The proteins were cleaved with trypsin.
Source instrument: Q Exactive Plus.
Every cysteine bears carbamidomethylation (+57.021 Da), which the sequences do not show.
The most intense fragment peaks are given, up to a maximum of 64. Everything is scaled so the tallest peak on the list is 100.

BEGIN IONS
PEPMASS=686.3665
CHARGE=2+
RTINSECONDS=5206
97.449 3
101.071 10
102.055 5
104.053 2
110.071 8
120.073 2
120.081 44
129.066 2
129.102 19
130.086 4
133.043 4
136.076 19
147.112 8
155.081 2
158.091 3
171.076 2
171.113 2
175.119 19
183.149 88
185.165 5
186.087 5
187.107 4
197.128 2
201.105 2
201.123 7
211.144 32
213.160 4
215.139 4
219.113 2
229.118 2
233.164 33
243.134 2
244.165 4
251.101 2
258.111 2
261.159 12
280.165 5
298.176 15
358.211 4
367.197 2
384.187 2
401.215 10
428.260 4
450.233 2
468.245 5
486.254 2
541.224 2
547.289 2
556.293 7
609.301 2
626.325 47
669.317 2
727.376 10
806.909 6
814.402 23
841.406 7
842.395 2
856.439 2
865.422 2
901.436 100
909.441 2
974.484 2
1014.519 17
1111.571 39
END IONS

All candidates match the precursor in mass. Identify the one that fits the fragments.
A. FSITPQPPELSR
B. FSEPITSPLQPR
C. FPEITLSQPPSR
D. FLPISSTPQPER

Candidate D: FLPISSTPQPER.

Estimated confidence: 0.99
Fragment assignments:
101.071: imm Q
102.055: imm E
120.081: imm F
158.091: y1-NH3
175.119: y1
183.149: int(LP-CO)
201.123: int(IS)
211.144: int(LP)
233.164: a2
261.159: b2
280.165: int(PIS-H2O)
298.176: int(PIS)
358.211: b3
384.187: y3-NH3
401.215: y3
486.254: int(PISST)
547.289: y10-H2O++
556.293: y10++
609.301: y5-NH3
626.325: y5
727.376: y6
814.402: y7
901.436: y8
1014.519: y9
1111.571: y10